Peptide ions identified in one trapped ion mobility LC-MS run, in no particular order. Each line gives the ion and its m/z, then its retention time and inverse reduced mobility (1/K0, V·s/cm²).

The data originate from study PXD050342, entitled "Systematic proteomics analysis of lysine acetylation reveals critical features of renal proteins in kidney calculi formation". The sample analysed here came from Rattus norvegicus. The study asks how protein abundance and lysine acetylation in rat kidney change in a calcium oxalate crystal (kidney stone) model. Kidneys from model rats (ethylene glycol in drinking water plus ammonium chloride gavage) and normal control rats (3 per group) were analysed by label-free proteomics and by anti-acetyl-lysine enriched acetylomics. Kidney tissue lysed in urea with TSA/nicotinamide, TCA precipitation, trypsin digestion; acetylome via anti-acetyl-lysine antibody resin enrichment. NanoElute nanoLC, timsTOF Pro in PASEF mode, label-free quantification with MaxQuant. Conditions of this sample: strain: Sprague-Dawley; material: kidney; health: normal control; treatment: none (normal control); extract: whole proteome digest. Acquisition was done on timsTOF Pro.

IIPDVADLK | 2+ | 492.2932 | 49.2 min | 0.839
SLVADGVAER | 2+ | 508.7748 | 21.5 min | 0.896
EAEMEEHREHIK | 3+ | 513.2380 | 6.6 min | 0.789
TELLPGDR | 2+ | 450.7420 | 23.8 min | 0.830
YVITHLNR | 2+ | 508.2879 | 17.8 min | 0.881
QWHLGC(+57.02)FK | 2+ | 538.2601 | 36.8 min | 0.879
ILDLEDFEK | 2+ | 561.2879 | 62.6 min | 0.913
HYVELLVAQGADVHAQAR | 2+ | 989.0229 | 40.8 min | 1.295
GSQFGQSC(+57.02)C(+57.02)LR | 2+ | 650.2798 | 18.5 min | 0.969
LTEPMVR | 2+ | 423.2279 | 20.6 min | 0.780
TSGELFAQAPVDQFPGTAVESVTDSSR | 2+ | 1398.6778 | 76.0 min | 1.363
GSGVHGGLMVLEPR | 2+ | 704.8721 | 40.1 min | 1.048
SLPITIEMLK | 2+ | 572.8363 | 72.9 min | 0.926
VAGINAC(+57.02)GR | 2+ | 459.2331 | 12.0 min | 0.808
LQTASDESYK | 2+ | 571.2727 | 9.7 min | 0.896
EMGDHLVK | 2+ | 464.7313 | 11.3 min | 0.838
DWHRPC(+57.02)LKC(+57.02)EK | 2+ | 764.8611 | 11.5 min | 1.038
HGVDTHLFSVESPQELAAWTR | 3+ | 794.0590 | 68.0 min | 0.966
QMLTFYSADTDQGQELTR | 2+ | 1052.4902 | 56.7 min | 1.213
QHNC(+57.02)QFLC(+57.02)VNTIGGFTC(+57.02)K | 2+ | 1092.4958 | 55.3 min | 1.240
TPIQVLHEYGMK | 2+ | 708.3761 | 44.5 min | 1.042
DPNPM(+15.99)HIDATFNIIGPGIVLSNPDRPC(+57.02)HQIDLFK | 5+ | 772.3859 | 78.7 min | 1.024
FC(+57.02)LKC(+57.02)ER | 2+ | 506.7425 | 13.5 min | 0.881
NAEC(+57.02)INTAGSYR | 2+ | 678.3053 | 14.2 min | 0.976
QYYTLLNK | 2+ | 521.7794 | 36.1 min | 0.903
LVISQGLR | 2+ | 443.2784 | 31.7 min | 0.816
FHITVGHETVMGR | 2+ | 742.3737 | 33.3 min | 1.082
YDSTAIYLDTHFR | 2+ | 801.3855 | 44.7 min | 1.150
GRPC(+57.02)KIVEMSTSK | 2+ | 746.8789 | 10.5 min | 1.031
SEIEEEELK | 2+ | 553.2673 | 14.4 min | 0.885
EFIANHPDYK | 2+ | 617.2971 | 18.3 min | 0.953
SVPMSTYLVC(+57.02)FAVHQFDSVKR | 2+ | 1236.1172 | 81.5 min | 1.353
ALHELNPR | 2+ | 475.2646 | 10.0 min | 0.870
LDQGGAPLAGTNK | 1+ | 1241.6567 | 15.8 min | 1.320
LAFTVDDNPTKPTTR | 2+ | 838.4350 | 34.7 min | 1.123
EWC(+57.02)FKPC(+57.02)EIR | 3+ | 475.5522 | 43.8 min | 0.811
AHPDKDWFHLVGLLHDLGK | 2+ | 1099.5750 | 75.0 min | 1.283
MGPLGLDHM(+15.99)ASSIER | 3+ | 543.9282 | 35.8 min | 0.818
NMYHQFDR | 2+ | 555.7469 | 13.8 min | 0.905
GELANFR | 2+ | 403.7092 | 22.1 min | 0.778
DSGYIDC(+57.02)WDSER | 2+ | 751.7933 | 41.7 min | 1.027
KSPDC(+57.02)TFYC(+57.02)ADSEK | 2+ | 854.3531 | 17.3 min | 1.099
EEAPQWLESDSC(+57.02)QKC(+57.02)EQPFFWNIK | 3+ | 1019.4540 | 76.7 min | 1.048
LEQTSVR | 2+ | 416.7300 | 9.9 min | 0.801
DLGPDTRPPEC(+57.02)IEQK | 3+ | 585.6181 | 28.3 min | 0.818
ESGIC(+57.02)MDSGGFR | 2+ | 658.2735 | 33.1 min | 0.951
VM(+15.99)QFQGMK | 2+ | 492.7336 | 16.8 min | 0.851
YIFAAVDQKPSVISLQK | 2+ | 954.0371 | 58.8 min | 1.242
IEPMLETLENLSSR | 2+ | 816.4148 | 78.2 min | 1.082
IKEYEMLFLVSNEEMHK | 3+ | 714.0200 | 65.5 min | 0.968
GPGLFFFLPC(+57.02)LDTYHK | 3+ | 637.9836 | 81.5 min | 0.873
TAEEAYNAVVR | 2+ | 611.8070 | 24.9 min | 0.914
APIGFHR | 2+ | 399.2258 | 13.7 min | 0.789